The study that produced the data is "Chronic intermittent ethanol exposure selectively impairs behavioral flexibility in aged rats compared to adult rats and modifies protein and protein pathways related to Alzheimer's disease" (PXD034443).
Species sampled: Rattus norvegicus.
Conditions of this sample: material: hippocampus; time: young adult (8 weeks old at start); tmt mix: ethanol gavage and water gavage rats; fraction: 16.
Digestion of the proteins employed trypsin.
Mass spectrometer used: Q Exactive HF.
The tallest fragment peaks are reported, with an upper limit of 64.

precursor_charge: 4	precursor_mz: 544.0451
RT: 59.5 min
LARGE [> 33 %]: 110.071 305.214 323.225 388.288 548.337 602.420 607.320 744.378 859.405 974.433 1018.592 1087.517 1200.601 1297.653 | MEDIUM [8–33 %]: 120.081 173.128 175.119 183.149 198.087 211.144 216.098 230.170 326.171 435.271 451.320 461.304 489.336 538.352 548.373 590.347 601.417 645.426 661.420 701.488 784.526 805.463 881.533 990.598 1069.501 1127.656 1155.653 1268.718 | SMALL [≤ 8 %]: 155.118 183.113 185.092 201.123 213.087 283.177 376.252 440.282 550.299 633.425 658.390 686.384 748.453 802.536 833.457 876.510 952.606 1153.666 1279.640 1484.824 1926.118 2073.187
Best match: AGSLK[TMTpro]DPLLDDHGDFIR
Conf.: 99%
Precursor error: +0.6 ppm; Matched intensity: 58%; Backbone bonds with an ion: 11 of 16; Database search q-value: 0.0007; Precursor neutral mass: 2172.151 Da; Order not shown by the fragments: A1-S3, L4-D6, F15-I16
Ions assigned: immonium H at 110.07 | immonium F at 120.08 | internal SL-CO at 173.13 | y1 at 175.12 | internal SL-H2O at 183.11 | internal PL-CO at 183.15 | internal DP-CO at 185.09 | b3-H2O at 198.09 | internal SL at 201.12 | internal PL at 211.14 | internal DP at 213.09 | b3 at 216.10 | whole tag at 305.21 | internal DPL at 326.17 | y3 at 435.27 | internal K[TMTpro]D at 548.34 | y4 at 550.30 | y5 at 607.32 | internal SLK[TMTpro] at 633.43 | internal LK[TMTpro]D at 661.42 | y6 at 744.38 | internal SLK[TMTpro]D at 748.45 | y7 at 859.41 | b6 at 876.51 | y8 at 974.43 | y9-H2O at 1069.50 | y9 at 1087.52 | y10 at 1200.60 | y11-H2O at 1279.64 | y11 at 1297.65